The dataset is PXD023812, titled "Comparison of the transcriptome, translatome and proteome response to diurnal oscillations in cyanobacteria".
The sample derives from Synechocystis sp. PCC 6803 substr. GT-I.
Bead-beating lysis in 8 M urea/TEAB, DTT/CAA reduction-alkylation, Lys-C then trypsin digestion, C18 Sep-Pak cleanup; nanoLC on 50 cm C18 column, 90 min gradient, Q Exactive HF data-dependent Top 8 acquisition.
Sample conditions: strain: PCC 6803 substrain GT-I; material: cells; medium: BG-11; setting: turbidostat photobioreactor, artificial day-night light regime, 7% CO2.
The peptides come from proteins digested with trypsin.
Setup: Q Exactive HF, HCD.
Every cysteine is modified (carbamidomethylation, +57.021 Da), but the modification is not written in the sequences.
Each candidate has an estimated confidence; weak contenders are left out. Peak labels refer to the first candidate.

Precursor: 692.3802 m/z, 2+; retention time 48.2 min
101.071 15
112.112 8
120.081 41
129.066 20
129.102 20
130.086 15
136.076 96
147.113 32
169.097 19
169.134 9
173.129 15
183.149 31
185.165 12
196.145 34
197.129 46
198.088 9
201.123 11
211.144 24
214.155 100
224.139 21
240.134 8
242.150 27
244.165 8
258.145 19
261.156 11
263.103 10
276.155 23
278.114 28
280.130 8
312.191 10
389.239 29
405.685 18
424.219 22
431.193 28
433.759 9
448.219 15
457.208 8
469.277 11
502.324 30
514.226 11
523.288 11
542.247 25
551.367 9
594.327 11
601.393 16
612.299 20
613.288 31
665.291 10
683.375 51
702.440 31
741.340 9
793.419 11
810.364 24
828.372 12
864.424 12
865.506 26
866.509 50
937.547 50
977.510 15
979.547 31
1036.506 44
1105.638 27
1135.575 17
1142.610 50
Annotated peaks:
* 101.071 = a1+
* 129.102 = y1-H2O+
* 130.086 = y1-NH3+
* 136.076 = imm(Y)
* 147.113 = y1+
* 173.129 = internal TV-CO
* 201.123 = internal TV
* 214.155 = a2+
* 224.139 = b2-H2O+
* 242.150 = b2+
* 258.145 = y2-H2O+
* 276.155 = y2+
* 278.114 = internal YN
* 389.239 = y3+
* 502.324 = y4+
* 601.393 = y5+
* 665.291 = b5-NH3+
* 683.375 = p-H2O++
* 702.440 = y6+
* 864.424 = b7-H2O+
* 865.506 = y7+
* 977.510 = b8-H2O+
* 979.547 = y8+
* 1142.610 = y9+
First choice: QIYNYTVLLEK
ID confidence: 99%
PTMs: none; Formula: C65H102N14O19; Mass error: +0.9 ppm; Explained intensity: 48%; Cleavages seen: 9 of 10; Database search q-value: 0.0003